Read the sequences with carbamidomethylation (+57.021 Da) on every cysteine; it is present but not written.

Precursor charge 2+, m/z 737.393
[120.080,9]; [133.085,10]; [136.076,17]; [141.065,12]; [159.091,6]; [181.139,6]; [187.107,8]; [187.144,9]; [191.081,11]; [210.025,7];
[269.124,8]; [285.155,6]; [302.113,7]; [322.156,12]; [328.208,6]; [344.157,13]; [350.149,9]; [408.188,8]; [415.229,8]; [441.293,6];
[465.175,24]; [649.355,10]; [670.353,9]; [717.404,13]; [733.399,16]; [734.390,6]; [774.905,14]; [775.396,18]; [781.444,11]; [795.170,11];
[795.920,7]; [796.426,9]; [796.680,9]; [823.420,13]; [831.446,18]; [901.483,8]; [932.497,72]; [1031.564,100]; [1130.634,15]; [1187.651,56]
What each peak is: y1 at 181.139, y2 at 328.208, y3 at 441.293, y5 at 717.404, y6 at 831.446, y7 at 932.497, y8 at 1031.564, y9 at 1130.634, y10 at 1187.651, b4 at 344.157, y11-H2O++ at 649.355, b2-H2O at 141.065, b3-H2O at 269.124, internal-QGV at 285.155, immonium F at 120.080
Best candidate: GTQGVVTNFEIFR(+6)
Confidence: very strong, 99%
PTMs: a heavy SILAC label on R13
Molecular formula: C60[13C]6H102N18O20
Theoretical neutral mass: 1472.7719 Da
Share of listed intensity explained: 57%
Protein match: Eukaryotic translation initiation factor 3 subunit B (EIF3B, P55884)
Position in protein: 536-548
Species: Homo sapiens
Order not shown by the fragments: G1-Q3, F9-E10

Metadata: Species: Homo sapiens. Experimental condition: strain: HEK293T; material: cells; extract: FLAG pull-down of PP7-tagged RNA. Protease used: trypsin. The spectra come from Orbitrap Fusion, and fragmentation was by HCD.